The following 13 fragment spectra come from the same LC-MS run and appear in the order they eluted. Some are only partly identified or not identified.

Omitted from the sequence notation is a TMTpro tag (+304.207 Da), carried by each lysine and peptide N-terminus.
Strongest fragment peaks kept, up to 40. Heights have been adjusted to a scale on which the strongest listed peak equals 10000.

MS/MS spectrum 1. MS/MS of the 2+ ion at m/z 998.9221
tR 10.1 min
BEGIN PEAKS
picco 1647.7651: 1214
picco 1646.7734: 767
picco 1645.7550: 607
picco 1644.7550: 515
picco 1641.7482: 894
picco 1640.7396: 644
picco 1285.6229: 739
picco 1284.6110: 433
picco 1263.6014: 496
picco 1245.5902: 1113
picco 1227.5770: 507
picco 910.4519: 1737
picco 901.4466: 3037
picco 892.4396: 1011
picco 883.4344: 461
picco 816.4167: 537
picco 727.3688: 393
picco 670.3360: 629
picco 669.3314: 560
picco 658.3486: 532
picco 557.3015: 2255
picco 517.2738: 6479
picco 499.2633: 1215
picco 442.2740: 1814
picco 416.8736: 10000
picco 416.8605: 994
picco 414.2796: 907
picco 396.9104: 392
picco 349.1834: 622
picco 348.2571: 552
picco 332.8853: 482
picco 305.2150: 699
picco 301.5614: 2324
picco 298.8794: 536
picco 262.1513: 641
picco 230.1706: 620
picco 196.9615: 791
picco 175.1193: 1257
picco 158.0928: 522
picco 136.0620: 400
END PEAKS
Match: HDTSAS[Phospho]TQST[Phospho]PASSR [unlikely, 35%]; else HDTSASTQS[Phospho]T[Phospho]PASSR [unlikely, 25%]; else HDTSAST[Phospho]QST[Phospho]PASSR [unlikely, 25%]; else HDTS[Phospho]ASTQST[Phospho]PASSR [unlikely, 5%]
Same sequence; the site is what is uncertain.
Source protein: Spectrin beta chain, non-erythrocytic 1 (Sptbn1, Q62261)
Position in protein: 2310-2324
Fragment matches under the best match: 158.0928: y1-NH3; 175.1193: y1; 262.1513: y2; 305.2150: tag ion; 349.1834: y3; 414.2796: a1; 442.2740: b1; 499.2633: y5-H2O; 517.2738: y5; 557.3015: b2; 658.3486: b3; 727.3688: b4-H2O; 816.4167: b5

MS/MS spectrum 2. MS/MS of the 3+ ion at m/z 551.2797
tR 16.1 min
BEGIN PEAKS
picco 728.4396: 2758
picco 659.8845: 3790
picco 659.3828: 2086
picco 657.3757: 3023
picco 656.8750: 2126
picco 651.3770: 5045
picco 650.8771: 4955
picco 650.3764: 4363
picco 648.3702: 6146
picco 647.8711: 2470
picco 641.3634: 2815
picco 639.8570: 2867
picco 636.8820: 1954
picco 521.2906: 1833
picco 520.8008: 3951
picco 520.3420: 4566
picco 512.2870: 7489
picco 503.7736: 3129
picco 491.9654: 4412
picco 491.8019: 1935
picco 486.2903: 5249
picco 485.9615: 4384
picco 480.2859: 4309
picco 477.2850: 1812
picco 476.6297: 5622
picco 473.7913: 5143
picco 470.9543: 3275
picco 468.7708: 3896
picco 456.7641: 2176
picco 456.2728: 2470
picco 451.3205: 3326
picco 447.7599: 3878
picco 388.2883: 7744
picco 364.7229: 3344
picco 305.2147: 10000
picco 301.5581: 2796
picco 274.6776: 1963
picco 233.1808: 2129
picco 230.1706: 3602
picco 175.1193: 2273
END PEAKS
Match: SRYS[Phospho]RS[Phospho]K [unlikely, 30%]; else S[Phospho]RYSRS[Phospho]K [unlikely, 30%]; else SRY[Phospho]SRS[Phospho]K [unlikely, 30%]
Same sequence; the site is what is uncertain.
Source protein: Serine/arginine-rich splicing factor 2 (Srsf2, Q62093)
Position in protein: 142-148
Fragment matches under the best match: 274.6776: b2^2; 305.2147: tag ion; 451.3205: y1; 468.7708: b5-H3PO4^2; 520.3420: y2-H3PO4

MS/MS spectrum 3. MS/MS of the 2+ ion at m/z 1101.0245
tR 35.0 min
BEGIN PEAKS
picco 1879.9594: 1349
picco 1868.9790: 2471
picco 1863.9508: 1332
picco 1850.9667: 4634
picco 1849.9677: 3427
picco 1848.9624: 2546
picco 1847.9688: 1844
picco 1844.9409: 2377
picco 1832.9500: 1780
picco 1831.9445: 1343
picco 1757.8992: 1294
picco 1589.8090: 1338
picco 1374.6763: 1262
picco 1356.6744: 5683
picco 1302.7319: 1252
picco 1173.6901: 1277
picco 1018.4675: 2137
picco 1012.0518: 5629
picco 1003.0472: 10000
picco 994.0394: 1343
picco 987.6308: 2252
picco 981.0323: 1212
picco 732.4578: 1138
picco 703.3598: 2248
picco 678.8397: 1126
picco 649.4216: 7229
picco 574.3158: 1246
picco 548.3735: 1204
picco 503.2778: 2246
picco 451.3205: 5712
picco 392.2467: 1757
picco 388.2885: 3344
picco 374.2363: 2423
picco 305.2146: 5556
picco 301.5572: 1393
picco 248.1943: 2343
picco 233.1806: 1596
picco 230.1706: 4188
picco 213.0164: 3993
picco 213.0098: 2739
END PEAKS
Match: S[Phospho]EAEEGEVRT[Phospho]PTK [probable, 95%]
Elemental formula: C74[13C]14H149N19[15N]4O37P2
Explained intensity: 30%
Cleavages seen: 2 of 12
Source protein: Band 4.1-like protein 1 (Epb41l1, Q9Z2H5)
Position in protein: 466-478
Fragment matches: 305.2146: tag ion; 451.3205: y1; 503.2778: b2-H3PO4; 574.3158: b3-H3PO4; 649.4216: y3; 703.3598: b4-H3PO4; 732.4578: y4-H3PO4; 987.6308: y6-H3PO4; 1018.4675: b7-H3PO4; 1173.6901: y8-H3PO4; 1302.7319: y9-H3PO4

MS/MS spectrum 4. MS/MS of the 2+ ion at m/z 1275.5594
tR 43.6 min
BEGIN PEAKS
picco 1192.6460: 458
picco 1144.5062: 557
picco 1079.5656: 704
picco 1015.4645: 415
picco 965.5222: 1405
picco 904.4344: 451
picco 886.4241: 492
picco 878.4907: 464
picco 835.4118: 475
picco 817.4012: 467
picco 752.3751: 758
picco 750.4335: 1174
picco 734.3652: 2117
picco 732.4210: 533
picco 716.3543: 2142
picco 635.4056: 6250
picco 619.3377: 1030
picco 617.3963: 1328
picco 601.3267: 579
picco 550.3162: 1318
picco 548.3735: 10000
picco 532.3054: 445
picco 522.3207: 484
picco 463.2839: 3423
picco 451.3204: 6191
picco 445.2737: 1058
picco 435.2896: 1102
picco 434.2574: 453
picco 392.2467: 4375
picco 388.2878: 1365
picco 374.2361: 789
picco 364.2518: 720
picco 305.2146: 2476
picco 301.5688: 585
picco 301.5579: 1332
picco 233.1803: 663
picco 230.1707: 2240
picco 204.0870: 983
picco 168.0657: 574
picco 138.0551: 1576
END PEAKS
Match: SASSDT[Phospho]S[Phospho]EELNSQDSPK [probable, 85%]; else SASS[Phospho]DTS[Phospho]EELNSQDSPK [unlikely, 10%]
Same sequence; the site is what is uncertain.
Elemental formula: C85[13C]14H164N22[15N]4O47P2
Explained intensity: 76%
Cleavages seen: 12 of 16
Source protein: Na(+)/H(+) exchange regulatory cofactor NHE-RF1 (Nherf1, P70441)
Position in protein: 283-299
Fragment matches under the best match: 305.2146: tag ion; 364.2518: a1; 392.2467: b1; 435.2896: a2; 445.2737: b2-H2O; 451.3204: y1; 463.2839: b2; 522.3207: a3; 532.3054: b3-H2O; 548.3735: y2; 550.3162: b3; 617.3963: y3-H2O; 619.3377: b4-H2O; 635.4056: y3; 732.4210: y4-H2O; 734.3652: b5-H2O; 750.4335: y4; 752.3751: b5; 835.4118: b6-H3PO4; 878.4907: y5; 965.5222: y6; 1079.5656: y7; 1192.6460: y8

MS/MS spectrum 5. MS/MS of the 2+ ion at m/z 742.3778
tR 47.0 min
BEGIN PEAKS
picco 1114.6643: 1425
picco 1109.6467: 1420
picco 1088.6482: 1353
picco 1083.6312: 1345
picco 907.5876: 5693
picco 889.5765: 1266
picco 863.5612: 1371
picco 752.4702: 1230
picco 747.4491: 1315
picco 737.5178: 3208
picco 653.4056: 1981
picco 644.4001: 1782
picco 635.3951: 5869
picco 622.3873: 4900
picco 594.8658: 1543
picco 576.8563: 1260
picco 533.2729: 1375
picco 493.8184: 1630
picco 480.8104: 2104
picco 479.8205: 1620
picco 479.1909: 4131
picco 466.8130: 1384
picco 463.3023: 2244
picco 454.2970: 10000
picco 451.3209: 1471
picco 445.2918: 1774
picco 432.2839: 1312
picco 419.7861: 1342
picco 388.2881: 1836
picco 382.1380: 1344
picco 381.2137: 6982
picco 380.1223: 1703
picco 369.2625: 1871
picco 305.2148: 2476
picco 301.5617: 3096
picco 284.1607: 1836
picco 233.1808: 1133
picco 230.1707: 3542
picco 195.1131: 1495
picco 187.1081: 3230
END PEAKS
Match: KTS[Phospho]PPS[Phospho]V [confident, 98%]
Elemental formula: C47[13C]14H106N10[15N]4O23P2
Explained intensity: 30%
Cleavages seen: 3 of 6
Source protein: Puromycin-sensitive aminopeptidase (Npepps, Q11011)
Position in protein: 914-920
Fragment matches: 187.1081: y2-H3PO4; 284.1607: y3-H3PO4; 305.2148: tag ion; 381.2137: y4-H3PO4; 382.1380: y3; 479.1909: y4; 737.5178: b1; 907.5876: b3-H3PO4

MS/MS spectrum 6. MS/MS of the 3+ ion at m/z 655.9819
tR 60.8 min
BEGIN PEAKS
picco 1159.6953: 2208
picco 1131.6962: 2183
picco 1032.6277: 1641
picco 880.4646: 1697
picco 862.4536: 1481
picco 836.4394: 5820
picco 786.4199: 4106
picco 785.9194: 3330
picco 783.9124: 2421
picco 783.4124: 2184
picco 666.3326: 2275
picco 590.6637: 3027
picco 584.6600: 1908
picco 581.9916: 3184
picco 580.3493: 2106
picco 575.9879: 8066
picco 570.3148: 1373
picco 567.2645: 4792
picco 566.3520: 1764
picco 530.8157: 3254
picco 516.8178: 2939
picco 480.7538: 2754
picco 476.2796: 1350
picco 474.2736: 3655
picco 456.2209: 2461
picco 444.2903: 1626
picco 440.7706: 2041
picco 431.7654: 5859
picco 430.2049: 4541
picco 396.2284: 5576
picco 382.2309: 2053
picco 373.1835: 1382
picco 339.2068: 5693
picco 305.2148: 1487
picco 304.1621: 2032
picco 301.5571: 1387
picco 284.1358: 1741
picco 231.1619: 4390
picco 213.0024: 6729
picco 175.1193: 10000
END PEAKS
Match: RFS[Phospho]NVGLVHTS[Phospho]ER [probable, 95%]
Elemental formula: C72[13C]7H131N23[15N]2O29P2
Explained intensity: 34%
Cleavages seen: 3 of 12
Source protein: SRC kinase signaling inhibitor 1 (Srcin1, Q9QWI6)
Position in protein: 77-89
Fragment matches: 175.1193: y1; 231.1619: b1^2; 304.1621: y2; 305.2148: tag ion; 339.2068: b3-H3PO4^2; 373.1835: y3-H3PO4; 396.2284: b4-H3PO4^2; 474.2736: b6-H3PO4^2; 530.8157: b7-H3PO4^2; 580.3493: b8-H3PO4^2; 880.4646: y8-H3PO4; 1159.6953: b8-H3PO4

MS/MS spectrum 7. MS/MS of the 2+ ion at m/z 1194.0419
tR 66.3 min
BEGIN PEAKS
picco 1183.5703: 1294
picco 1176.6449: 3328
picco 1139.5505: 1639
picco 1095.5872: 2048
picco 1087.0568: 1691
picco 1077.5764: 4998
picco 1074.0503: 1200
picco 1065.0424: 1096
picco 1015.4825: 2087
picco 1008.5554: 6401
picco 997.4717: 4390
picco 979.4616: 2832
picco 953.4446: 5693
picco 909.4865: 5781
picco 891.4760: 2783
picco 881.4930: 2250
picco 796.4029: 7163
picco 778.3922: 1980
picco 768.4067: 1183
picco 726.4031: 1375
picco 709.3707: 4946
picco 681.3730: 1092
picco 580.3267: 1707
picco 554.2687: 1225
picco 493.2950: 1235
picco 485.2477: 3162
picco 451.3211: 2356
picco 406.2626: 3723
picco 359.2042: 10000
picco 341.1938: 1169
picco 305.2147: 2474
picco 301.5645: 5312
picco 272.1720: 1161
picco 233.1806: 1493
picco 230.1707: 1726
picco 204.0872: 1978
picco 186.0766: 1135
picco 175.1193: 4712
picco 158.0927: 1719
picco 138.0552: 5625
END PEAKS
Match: TSSESIVS[Phospho]VPASSTSGS[Phospho]PSR [possible, 55%]; else TSSESIVSVPASSTS[Phospho]GS[Phospho]PSR [unlikely, 15%]; else TSSESIVSVPASS[Phospho]TSGS[Phospho]PSR [unlikely, 10%]; else TSSESIVSVPAS[Phospho]STSGS[Phospho]PSR [unlikely, 10%]
Same sequence; the site is what is uncertain.
Source protein: Actin-binding LIM protein 2 (Ablim2, Q8BL65)
Position in protein: 278-297
Fragment matches under the best match: 158.0927: y1-NH3; 175.1193: y1; 305.2147: tag ion; 341.1938: y3-H2O; 359.2042: y3; 406.2626: b1; 485.2477: y5-H3PO4; 493.2950: b2; 580.3267: b3; 681.3730: a4; 709.3707: b4; 768.4067: a5; 778.3922: b5-H2O; 796.4029: b5; 881.4930: a6; 891.4760: b6-H2O; 909.4865: b6; 1008.5554: b7; 1015.4825: y11-H3PO4; 1077.5764: b8-H3PO4; 1176.6449: b9-H3PO4

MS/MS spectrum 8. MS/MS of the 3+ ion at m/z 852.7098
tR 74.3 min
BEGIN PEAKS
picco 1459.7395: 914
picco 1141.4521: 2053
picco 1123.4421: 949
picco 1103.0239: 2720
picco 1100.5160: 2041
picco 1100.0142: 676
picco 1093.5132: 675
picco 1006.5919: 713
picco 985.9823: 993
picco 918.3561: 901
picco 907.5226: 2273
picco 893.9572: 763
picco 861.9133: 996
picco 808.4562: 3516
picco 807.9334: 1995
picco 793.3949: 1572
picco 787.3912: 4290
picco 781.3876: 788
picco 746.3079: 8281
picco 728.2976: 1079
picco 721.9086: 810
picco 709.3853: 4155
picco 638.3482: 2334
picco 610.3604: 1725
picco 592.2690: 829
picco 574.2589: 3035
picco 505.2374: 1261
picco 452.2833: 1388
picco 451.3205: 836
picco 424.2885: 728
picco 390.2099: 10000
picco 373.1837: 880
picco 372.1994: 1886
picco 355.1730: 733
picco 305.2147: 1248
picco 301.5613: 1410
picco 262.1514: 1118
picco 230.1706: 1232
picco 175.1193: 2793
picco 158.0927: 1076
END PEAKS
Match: FGEAVVVGRPGS[Phospho]GDGDS[Phospho]DQSR [confident, 99%]
Elemental formula: C93[13C]7H161N29[15N]2O43P2
Explained intensity: 68%
Cleavages seen: 11 of 20
Source protein: Voltage-dependent R-type calcium channel subunit alpha-1E (Cacna1e, Q61290)
Position in protein: 4-24
Fragment matches: 158.0927: y1-NH3; 175.1193: y1; 262.1514: y2; 305.2147: tag ion; 372.1994: y3-H2O; 373.1837: y3-NH3; 390.2099: y3; 424.2885: a1; 452.2833: b1; 505.2374: y4; 574.2589: y5-H3PO4; 610.3604: b9^2; 638.3482: b3; 709.3853: b4; 721.9086: b12-H3PO4^2; 746.3079: y7-H3PO4; 807.9334: b14-H3PO4^2; 808.4562: b5; 893.9572: b16-H3PO4^2; 907.5226: b6; 918.3561: y9-H3PO4; 1006.5919: b7

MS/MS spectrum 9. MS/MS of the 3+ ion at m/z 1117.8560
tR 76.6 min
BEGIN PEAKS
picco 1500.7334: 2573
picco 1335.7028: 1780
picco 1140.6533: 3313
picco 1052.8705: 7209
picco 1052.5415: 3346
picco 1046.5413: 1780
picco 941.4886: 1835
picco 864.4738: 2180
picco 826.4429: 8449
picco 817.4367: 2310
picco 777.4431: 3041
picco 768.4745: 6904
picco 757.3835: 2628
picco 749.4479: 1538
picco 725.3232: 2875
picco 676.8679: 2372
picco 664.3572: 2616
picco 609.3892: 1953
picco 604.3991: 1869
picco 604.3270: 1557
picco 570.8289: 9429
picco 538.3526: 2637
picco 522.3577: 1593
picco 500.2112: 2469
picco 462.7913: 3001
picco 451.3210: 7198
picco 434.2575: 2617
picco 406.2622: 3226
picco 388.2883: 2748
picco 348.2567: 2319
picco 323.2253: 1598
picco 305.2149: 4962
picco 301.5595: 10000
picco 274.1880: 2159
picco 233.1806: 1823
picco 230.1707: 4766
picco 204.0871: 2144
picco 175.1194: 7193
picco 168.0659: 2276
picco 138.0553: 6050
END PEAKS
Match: TNSGISS[Phospho]ASGGS[Phospho]TEPTTPDSERPAQALLR [possible, 40%]; else TNSGISS[Phospho]AS[Phospho]GGSTEPTTPDSERPAQALLR [unlikely, 20%]; else TNSGISSAS[Phospho]GGS[Phospho]TEPTTPDSERPAQALLR [unlikely, 10%]
Same sequence; the site is what is uncertain.
Fragment matches under the best match: 175.1194: y1; 305.2149: tag ion; 406.2622: b1; 462.7913: y8^2; 570.8289: y10^2; 664.3572: b4; 676.8679: y12^2; 749.4479: a5; 768.4745: y7; 777.4431: b5; 817.4367: y15-H2O^2; 826.4429: y15^2; 864.4738: b6; 941.4886: y17^2; 1140.6533: y10; 1335.7028: y12-NH3

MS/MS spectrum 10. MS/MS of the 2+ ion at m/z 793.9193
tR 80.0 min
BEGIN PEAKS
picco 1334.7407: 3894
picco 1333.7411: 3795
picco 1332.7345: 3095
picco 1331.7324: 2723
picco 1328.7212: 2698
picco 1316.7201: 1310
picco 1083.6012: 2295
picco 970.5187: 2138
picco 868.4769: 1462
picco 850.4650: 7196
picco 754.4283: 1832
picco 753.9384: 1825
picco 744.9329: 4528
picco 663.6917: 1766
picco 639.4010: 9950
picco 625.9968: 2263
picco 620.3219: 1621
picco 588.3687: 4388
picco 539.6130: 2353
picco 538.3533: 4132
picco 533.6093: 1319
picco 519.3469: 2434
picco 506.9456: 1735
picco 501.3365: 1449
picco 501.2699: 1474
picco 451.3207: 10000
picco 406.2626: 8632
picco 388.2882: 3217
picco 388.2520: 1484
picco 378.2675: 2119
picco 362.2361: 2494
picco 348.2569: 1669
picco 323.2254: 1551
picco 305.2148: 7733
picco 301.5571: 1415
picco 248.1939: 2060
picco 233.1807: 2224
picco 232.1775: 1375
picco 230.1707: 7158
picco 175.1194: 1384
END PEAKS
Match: TLS[Phospho]FDTSK [confident, 99%]
Elemental formula: C55[13C]14H114N11[15N]4O24P
Explained intensity: 54%
Cleavages seen: 6 of 7
Source protein: Rab11 family-interacting protein 2 (Rab11fip2, G3XA57)
Position in protein: 275-282
Fragment matches: 305.2148: tag ion; 378.2675: a1; 406.2626: b1; 451.3207: y1; 501.3365: b2-H2O; 519.3469: b2; 538.3533: y2; 588.3687: b3-H3PO4; 639.4010: y3; 744.9329: p-H3PO4^2; 754.4283: y4; 850.4650: b5-H3PO4; 970.5187: y6-H3PO4; 1083.6012: y7-H3PO4

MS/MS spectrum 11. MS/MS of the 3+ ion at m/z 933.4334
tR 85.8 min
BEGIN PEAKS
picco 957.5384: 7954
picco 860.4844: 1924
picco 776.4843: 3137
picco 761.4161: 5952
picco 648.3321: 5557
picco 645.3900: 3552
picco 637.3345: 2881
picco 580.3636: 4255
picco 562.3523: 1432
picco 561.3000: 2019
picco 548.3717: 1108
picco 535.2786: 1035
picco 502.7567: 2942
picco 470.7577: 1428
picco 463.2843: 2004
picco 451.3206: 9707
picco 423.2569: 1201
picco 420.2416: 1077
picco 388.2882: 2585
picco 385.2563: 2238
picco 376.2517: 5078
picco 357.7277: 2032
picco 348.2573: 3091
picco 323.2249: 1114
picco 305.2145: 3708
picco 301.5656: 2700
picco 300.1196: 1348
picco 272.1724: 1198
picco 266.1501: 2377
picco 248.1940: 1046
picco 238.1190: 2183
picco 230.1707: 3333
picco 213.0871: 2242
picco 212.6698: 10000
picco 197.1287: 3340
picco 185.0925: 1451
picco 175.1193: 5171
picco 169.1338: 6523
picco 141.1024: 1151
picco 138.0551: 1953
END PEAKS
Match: ASLS[Phospho]PM[Oxidation]DEPVPDSES[Phospho]PVEK [probable, 85%]
Elemental formula: C101[13C]14H188N22[15N]4O47P2S
Explained intensity: 34%
Cleavages seen: 5 of 18
Source protein: Microtubule-associated protein 1B (Map1b, P14873)
Position in protein: 1370-1388
Fragment matches: 300.1196: internal-PDS; 305.2145: tag ion; 348.2573: a1; 376.2517: b1; 423.2569: y5-H3PO4^2; 451.3206: y1; 463.2843: b2; 548.3717: a3; 562.3523: y2-H2O; 580.3636: y2; 637.3345: y9-H3PO4^2; 645.3900: b4-H3PO4; 776.4843: y4

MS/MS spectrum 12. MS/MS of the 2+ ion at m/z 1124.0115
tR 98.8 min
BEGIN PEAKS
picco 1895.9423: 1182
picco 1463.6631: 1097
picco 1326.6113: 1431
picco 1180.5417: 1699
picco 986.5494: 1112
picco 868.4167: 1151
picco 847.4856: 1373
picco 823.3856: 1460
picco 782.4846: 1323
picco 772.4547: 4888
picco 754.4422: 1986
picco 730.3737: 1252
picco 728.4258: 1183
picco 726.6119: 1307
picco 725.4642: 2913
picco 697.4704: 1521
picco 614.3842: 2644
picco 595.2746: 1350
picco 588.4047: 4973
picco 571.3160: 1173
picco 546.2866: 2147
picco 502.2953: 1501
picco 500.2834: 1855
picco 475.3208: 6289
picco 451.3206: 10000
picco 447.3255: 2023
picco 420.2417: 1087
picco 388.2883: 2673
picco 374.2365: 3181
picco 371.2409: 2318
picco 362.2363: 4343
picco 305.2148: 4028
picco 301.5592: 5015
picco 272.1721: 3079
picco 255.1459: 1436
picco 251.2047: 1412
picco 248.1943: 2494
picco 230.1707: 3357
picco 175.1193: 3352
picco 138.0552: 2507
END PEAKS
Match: GLLHGWS[Phospho]QSS[Phospho]TEEVPR [possible, 55%]; else GLLHGWSQS[Phospho]S[Phospho]TEEVPR [unlikely, 25%]; else GLLHGWS[Phospho]QS[Phospho]STEEVPR [unlikely, 15%]
Same sequence; the site is what is uncertain.
Source protein: Sorbin and SH3 domain-containing protein 2 (Sorbs2, Q3UTJ2)
Position in protein: 568-583
Fragment matches under the best match: 175.1193: y1; 255.1459: y2-NH3; 272.1721: y2; 305.2148: tag ion; 362.2363: b1; 371.2409: y3; 447.3255: a2; 475.3208: b2; 500.2834: y4; 588.4047: b3; 697.4704: a4; 725.4642: b4; 730.3737: y6; 782.4846: b5

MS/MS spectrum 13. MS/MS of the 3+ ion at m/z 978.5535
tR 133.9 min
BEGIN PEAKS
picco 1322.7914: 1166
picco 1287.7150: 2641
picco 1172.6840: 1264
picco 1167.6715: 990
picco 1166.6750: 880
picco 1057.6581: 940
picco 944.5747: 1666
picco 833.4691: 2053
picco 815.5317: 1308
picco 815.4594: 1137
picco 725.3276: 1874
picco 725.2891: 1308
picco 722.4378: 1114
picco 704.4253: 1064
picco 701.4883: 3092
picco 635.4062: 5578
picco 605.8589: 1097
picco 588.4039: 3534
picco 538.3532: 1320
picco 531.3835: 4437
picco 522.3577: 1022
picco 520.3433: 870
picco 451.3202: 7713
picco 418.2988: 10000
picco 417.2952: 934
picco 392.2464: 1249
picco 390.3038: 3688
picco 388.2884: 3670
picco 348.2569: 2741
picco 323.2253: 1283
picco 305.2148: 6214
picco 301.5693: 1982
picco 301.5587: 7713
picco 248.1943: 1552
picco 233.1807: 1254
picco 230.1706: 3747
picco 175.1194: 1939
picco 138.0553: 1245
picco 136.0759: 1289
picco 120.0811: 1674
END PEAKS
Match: LLGLNELDDLLGKES[Phospho]PSK [confident, 99%]
Elemental formula: C109[13C]21H221N24[15N]6O42P
Explained intensity: 60%
Cleavages seen: 12 of 17
Source protein: Plakophilin-4 (Pkp4, Q68FH0)
Position in protein: 761-778
Fragment matches: 305.2148: tag ion; 390.3038: a1; 418.2988: b1; 451.3202: y1; 520.3433: y2-H2O; 531.3835: b2; 538.3532: y2; 588.4039: b3; 635.4062: y3; 701.4883: b4; 704.4253: y4-H3PO4; 815.4594: y9-NH3^2; 815.5317: b5; 833.4691: y5-H3PO4; 944.5747: b6; 1057.6581: b7; 1172.6840: b8; 1287.7150: b9; 1322.7914: y7-H3PO4

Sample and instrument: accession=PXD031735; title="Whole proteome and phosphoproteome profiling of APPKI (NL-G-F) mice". Species of origin: Mus musculus. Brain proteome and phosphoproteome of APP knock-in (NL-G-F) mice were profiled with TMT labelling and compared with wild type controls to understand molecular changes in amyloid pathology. Protease: trypsin. Peptides were fragmented with HCD and the spectra were recorded on Q Exactive HF.